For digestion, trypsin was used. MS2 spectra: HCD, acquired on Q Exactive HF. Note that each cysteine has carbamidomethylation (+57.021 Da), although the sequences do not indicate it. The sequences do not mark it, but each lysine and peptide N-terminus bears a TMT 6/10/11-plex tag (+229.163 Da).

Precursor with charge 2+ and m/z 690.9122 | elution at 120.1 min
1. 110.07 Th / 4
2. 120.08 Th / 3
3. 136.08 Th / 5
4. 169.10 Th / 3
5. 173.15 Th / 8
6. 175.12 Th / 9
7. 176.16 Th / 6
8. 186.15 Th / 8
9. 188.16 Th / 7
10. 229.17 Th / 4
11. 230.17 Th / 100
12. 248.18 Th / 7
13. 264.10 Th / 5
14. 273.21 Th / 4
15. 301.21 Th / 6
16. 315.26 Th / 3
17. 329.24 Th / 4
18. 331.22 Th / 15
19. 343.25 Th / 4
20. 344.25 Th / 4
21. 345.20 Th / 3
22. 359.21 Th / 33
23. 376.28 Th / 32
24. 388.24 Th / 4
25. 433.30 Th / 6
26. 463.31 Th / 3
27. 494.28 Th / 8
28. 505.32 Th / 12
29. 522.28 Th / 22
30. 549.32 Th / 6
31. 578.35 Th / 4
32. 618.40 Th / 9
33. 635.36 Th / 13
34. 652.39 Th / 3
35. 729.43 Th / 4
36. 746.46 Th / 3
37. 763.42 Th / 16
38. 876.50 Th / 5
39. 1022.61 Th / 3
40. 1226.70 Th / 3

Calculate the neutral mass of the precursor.
By the relation M = (m/z − 1.00728) × 2, M is 1379.810 Da.

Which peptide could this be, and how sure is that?
#1 EYLQIEK 99%

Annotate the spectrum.
ion	m/z
imm(Y)	136.08
cleaved tag	230.17
a1	331.22
b1	359.21
y1	376.28
a2	494.28
y2	505.32
b2	522.28
y3	618.40
b3	635.36
y4-NH3	729.43
y4	746.46
b4	763.42
b5	876.50
y6	1022.61

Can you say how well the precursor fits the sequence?
The theoretical value, m/z 690.9106, yields a relative error of +2.3 ppm.